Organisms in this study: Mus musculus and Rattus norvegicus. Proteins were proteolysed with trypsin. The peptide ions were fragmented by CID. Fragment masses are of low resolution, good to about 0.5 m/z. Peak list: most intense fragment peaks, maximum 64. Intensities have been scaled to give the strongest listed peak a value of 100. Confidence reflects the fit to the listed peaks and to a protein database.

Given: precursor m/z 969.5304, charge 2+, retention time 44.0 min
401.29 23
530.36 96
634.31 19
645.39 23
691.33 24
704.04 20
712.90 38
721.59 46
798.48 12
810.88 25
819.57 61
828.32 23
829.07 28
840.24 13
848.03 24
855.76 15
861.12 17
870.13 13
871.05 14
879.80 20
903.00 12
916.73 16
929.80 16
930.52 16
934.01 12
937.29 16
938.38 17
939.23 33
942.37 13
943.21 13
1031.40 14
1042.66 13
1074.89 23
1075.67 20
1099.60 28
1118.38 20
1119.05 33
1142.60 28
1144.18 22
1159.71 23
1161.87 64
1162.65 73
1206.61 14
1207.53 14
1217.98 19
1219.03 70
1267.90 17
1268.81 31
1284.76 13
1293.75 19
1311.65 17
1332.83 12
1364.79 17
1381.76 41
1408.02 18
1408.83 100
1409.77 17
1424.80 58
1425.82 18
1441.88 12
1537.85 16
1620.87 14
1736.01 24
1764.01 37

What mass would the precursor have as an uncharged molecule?
It is 1937.046 Da, since (m/z − 1.00728) × 2 gives that value.

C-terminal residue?
R = arginine.

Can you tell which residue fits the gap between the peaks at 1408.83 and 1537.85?
The spacing comes out at 129.02. That corresponds to glutamate (E), residue mass 129.04.

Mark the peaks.
401.29 y3, 530.36 y4, 634.31 b7-NH3, 645.39 y5, 721.59 y13 2+, 819.57 y15 2+, 870.13 y16 2+, 934.01 y17 2+, 1142.60 y10-NH3, 1159.71 y10, 1293.75 b13, 1408.83 b14, 1409.77 b14 isotope, 1424.80 y13-NH3, 1425.82 y13-NH3 isotope, 1441.88 y13, 1537.85 b15, 1736.01 a17, 1764.01 b17

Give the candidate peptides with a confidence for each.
{"AQTPVPGKGPFGRDELLR": "99%"}

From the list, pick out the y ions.
y3, y4, y5, y10, y13, y15, y16 and y17.

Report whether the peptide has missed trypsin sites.
The count is 2, after K8 and R13.

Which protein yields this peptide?
Rho guanine nucleotide exchange factor 2 (Arhgef2, Q60875, Mus musculus), residues 454 to 471 (not unique: other genes encoding it, 2).